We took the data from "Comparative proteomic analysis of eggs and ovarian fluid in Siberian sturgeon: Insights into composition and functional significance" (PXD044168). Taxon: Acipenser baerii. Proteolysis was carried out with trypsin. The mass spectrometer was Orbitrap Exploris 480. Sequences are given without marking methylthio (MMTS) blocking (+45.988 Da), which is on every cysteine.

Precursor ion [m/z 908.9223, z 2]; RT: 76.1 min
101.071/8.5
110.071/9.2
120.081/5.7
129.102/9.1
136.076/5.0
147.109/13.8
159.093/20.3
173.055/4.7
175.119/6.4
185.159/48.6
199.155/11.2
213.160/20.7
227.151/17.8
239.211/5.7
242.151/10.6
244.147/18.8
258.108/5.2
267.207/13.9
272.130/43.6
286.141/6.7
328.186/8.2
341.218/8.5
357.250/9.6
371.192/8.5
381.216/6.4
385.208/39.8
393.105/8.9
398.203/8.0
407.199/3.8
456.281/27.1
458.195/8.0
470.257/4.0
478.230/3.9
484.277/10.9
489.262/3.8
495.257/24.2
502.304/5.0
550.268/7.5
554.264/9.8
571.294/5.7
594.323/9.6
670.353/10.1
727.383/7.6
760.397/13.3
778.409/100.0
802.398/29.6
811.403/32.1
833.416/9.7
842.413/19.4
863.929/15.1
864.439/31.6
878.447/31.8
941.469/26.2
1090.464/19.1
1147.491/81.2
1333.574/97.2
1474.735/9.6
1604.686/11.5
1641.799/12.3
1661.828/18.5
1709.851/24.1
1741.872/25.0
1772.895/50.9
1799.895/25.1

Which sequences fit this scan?
LVDGVWGCYPSVNSFK, very strong, 99%

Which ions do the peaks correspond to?
381.216 (y3), 495.257 (y4), 594.323 (y5), 778.409 (y7), 941.469 (y8), 1090.464 (y9), 1147.491 (y10), 1333.574 (y11), 1604.686 (y14), 213.160 (b2), 328.186 (b3), 385.208 (b4), 484.277 (b5), 670.353 (b6), 727.383 (b7), 129.102 (y1-H2O), 478.230 (y4-NH3), 760.397 (y7-H2O), 456.281 (a5), 173.055 (internal-DG), 371.192 (internal-VDGV), 393.105 (internal-WGC), 398.203 (internal-PSVN), 120.081 (F immonium), 136.076 (Y immonium), 159.093 (W immonium)

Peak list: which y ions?
y3, y4, y5, y7, y8, y9, y10, y11 and y14.

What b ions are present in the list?
b2, b3, b4, b5, b6 and b7.

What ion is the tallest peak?
m/z 778.409 = y7; the last 7 residues (PSVNSFK), charge 1+.

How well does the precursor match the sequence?
The mass error is -1.3 ppm, as the calculated m/z is 908.9235.